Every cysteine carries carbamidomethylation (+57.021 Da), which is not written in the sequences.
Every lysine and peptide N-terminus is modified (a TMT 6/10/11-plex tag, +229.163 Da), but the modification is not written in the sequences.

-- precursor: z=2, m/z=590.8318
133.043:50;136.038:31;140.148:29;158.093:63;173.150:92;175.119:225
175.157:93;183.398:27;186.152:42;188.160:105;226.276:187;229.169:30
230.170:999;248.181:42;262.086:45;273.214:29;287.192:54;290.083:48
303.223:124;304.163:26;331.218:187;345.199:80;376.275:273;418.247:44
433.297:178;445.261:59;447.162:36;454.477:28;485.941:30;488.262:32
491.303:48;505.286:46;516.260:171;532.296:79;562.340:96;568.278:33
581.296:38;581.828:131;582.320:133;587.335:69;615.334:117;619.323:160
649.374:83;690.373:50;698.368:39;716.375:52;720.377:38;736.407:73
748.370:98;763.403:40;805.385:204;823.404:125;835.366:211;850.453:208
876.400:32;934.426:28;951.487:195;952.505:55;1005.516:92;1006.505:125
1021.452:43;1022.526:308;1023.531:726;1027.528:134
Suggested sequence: TNSSEGK [0.98]
Mods: only the fixed ones | Formula: C43[13C]8H87N11[15N]2O18 | Precursor error: -0.9 ppm | Explained intensity: 42% | Neutral mass: 1179.649 Da | Residues whose order the peaks leave open: none
Annotated peaks: 230.170: tag ion | 303.223: a1 | 331.218: b1 | 376.275: y1 | 433.297: y2 | 445.261: b2 | 532.296: b3 | 562.340: y3 | 581.828: p-18(2+) | 582.320: p-17(2+) | 619.323: b4 | 649.374: y4 | 720.377: a5 | 736.407: y5 | 748.370: b5 | 805.385: b6 | 850.453: y6

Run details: The biological source of the sample is Homo sapiens. Experimental condition: strain: SaOS-2; material: osteosarcoma cells; tmt mix: MST4 overexpression and empty vector control, three replicates each. The protease used was trypsin. The spectra come from Orbitrap Fusion, and fragmentation was by HCD.